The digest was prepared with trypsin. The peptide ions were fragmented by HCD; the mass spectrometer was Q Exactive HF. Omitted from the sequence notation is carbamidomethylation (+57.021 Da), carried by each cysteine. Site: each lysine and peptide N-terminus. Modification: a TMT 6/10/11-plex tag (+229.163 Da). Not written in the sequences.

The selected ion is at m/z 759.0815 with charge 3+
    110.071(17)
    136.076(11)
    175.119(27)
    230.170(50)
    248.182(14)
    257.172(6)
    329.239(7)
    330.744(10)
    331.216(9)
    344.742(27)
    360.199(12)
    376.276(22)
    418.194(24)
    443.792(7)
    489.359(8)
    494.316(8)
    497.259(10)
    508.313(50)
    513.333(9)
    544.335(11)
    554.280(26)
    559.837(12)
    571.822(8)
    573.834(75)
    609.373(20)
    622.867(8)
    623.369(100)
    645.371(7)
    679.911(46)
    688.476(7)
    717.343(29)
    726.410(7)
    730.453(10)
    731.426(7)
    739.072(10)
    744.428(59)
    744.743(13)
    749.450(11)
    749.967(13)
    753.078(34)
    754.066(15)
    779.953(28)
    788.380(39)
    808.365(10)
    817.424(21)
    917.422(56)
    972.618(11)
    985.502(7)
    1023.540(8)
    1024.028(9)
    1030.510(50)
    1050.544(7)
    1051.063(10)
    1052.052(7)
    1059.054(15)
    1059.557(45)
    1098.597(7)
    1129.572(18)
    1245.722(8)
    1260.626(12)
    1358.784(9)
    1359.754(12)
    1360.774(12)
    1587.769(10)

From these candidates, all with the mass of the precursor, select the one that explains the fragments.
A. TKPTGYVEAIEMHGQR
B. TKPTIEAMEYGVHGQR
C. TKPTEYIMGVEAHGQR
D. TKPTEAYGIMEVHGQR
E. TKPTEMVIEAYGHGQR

E: TKPTEMVIEAYGHGQR. Per candidate, the matched b and y ions number 9 for A, 9 for B, 11 for C, 11 for D and 23 for E.

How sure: very high, 99%
Peak annotations:
immonium H	110.071
immonium Y	136.076
y(1)	175.119
whole tag	230.170
b(1)	331.216
b(2)++	344.742
y(3)	360.199
b(4)++	443.792
y(4)	497.259
b(5)++	508.313
y(5)	554.280
b(6)++	573.834
b(7)++	623.369
b(8)++	679.911
b(2)	688.476
y(6)	717.343
b(9)++	744.428
precursor-H2O+++	753.078
b(10)++	779.953
y(7)	788.380
y(8)	917.422
y(9)	1030.510
b(15)++	1051.063
y(10)	1129.572
b(7)	1245.722
y(11)	1260.626
y(14)	1587.769